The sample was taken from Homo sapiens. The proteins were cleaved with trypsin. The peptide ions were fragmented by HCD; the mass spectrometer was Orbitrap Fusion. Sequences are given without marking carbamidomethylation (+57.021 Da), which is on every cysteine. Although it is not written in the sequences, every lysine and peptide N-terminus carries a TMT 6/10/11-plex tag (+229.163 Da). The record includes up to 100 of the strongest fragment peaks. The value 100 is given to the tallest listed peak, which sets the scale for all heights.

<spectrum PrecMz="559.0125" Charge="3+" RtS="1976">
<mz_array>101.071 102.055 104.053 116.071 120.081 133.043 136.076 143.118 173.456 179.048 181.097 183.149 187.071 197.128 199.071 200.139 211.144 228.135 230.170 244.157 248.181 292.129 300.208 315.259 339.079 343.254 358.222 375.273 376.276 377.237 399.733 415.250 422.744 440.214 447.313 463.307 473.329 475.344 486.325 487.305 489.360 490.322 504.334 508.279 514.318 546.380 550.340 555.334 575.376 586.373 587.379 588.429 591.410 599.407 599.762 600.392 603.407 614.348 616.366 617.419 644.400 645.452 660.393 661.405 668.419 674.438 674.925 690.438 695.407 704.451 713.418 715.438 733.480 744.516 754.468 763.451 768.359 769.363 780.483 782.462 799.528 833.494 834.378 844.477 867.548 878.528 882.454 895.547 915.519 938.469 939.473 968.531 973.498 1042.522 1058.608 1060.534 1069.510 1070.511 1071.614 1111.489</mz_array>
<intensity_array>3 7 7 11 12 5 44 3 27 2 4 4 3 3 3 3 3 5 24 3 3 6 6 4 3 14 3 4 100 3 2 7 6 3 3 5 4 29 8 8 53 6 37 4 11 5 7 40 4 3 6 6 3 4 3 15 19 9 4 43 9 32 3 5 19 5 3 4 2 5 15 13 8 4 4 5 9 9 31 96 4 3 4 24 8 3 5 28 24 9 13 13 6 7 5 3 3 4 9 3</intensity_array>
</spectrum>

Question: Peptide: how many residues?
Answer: Length: 10 residues.

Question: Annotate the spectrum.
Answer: 101.071 [immonium Q]; 136.076 [immonium Y]; 200.139 [internal-IN-CO]; 228.135 [internal-IN]; 230.170 [cleaved tag]; 292.129 [internal-YQ]; 315.259 [a1]; 343.254 [b1]; 376.276 [y1]; 440.214 [internal-PDIN]; 489.360 [y2]; 555.334 [b3]; 599.407 [y3-H2O]; 600.392 [y3-NH3]; 617.419 [y3]; 668.419 [b4]; 754.468 [a5]; 763.451 [y4-NH3]; 780.483 [y4]; 782.462 [b5]; 867.548 [a6]; 895.547 [b6]; 1058.608 [b7]

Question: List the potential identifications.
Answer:
* LPDINIYQLK (0.99)